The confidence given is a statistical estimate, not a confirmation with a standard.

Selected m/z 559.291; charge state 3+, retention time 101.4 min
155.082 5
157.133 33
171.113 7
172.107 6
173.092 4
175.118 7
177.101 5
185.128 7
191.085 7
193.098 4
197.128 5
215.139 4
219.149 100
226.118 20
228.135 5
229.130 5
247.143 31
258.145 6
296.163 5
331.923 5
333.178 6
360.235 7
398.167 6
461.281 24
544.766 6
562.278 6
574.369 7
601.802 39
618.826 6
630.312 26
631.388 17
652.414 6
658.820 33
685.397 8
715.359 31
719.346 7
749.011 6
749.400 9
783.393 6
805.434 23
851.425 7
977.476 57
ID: FVIGGPQGDC[Propionamide]GLTGRK (0.90)
Modifications: propionamide on C10; Molecular formula: C72H118N22O22S; Share of listed intensity explained: 76%; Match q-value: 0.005
Peak labels:
mz,ion
461.281,y4
574.369,y5
631.388,y6
805.434,y7
977.476,y9
601.802,y11²⁺
630.312,y12²⁺
658.820,y13²⁺
715.359,y14²⁺
247.143,b2
360.235,b3
172.107,y3-NH3²⁺
544.766,y10-NH3²⁺
229.130,b2-H2O
219.149,a2
155.082,int. GP
171.113,int. IG
197.128,int. LT-H2O
215.139,int. LT
226.118,int. PQ
228.135,int. IGG
398.167,int. PQGD

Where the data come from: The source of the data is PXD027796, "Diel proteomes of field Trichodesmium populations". Hand-picked colonies rinsed in filtered seawater, collected on 0.2 µm filters and flash frozen; SDS protein extraction, tube-gel trypsin digestion; 4 h C18 nanoLC gradient on a Q Exactive HF, MS1 m/z 380-1280, data-dependent acquisition. Enzymatic digestion was performed using trypsin. Spectra were acquired on Q Exactive HF.